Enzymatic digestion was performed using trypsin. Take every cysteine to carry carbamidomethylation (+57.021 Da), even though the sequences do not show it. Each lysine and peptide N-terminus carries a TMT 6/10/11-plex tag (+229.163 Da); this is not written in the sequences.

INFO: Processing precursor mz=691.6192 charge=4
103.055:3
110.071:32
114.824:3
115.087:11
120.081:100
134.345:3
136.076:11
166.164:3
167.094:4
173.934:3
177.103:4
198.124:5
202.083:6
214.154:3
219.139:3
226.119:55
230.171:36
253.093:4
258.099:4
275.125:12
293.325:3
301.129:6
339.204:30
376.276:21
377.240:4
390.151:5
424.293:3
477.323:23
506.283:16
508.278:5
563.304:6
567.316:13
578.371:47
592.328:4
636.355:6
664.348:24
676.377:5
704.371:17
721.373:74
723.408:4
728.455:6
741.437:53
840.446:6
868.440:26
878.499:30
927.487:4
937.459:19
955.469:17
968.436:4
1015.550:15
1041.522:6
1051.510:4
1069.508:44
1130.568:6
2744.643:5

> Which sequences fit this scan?
1) FEGTGFSNIPQLIDHHYTTK (almost certain)

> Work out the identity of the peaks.
376.276 [y1]; 477.323 [y2]; 578.371 [y3]; 741.437 [y4]; 878.499 [y5]; 1015.550 [y6]; 508.278 [y6²⁺]; 1130.568 [y7]; 377.240 [b1]; 506.283 [b2]; 563.304 [b3]; 664.348 [b4]; 721.373 [b5]; 868.440 [b6]; 955.469 [b7]; 1069.508 [b8]; 937.459 [b7-H2O]; 1051.510 [b8-H2O]; 636.355 [a4]; 840.446 [a6]; 1041.522 [a8]; 198.124 [int PQ-CO]; 202.083 [int SN]; 226.119 [int PQ]; 253.093 [int DH]; 275.125 [int HH]; 301.129 [int HY]; 339.204 [int IPQ]; 390.151 [int DHH]; 567.316 [int PQLID]; 704.371 [int PQLIDH]; 110.071 [immonium H]; 120.081 [immonium F]; 136.076 [immonium Y]; 230.171 [tag ion]

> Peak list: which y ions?
y1, y2, y3, y4, y5, y6 and y7.